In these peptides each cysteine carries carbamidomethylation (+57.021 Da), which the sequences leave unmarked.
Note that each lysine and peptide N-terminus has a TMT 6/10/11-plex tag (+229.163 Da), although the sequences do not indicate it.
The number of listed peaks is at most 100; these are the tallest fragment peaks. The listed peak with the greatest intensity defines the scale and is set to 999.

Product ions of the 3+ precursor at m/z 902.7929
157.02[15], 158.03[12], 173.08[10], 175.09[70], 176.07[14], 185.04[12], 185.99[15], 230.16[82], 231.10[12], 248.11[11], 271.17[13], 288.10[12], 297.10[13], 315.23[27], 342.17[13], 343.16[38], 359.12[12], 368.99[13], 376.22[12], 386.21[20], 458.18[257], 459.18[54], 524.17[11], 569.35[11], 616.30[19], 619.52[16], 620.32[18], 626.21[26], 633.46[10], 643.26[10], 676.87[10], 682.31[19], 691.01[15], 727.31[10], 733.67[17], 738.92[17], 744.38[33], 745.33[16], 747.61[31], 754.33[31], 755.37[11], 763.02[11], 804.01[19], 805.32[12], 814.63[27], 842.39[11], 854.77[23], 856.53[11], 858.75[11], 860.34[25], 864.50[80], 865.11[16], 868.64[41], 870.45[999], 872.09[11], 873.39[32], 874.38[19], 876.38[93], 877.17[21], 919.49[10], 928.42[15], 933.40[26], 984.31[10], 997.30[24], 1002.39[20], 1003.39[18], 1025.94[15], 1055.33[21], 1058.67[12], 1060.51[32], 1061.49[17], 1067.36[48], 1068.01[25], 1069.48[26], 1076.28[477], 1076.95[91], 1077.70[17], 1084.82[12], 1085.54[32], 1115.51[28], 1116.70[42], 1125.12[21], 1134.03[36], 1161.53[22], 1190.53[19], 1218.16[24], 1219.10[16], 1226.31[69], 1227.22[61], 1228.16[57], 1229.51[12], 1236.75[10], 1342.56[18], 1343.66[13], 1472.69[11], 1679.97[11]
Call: LDPAQS(+79.97)ASRENLLEEQGSIALR (70%); alternatively LDPAQSAS(+79.97)RENLLEEQGSIALR (30%)
The site of the modification is ambiguous.
Protein match: Spectrin alpha chain, non-erythrocytic 1 (SPTAN1, Q13813)
Location: 1024-1045
Organism: Homo sapiens
Neutral mass: 2705.357 Da
Ion assignments for the first candidate:
- 175.09: y_1
- 744.38: y_7
- 873.39: y_8
- 1115.51: y_10
- 814.63: y_14^2
- 1076.95: y_19^2
- 1125.12: y_20^2
- 343.16: b_1
- 458.18: b_2
- 626.21: b_4
- 754.33: b_5
- 1134.03: y_21-H3PO4^2
- 747.61: b_12-H3PO4^2
- 868.64: b_14-H3PO4^2
- 933.40: b_15-H3PO4^2
- 1069.48: b_18-H3PO4^2
- 1161.53: b_20-H3PO4^2
- 315.23: a_1
- 870.45: precursor-H3PO4^3
- 459.18: b_2+i
- 745.33: y_7+i
- 755.37: b_5+i
- 874.38: y_8+i

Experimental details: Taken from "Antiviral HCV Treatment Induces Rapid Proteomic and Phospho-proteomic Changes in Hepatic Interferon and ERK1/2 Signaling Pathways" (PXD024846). The sample analysed here came from Homo sapiens. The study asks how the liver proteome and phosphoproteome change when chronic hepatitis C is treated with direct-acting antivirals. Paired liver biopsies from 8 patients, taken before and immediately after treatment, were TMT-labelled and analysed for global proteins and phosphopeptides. Sample details: material: liver biopsy; clinical group: chronic hepatitis C virus infection; treatment: before and after direct-acting antiviral therapy mixed in TMT plex. These spectra were measured on Orbitrap Fusion. Fragment m/z values are accurate only to about 0.5.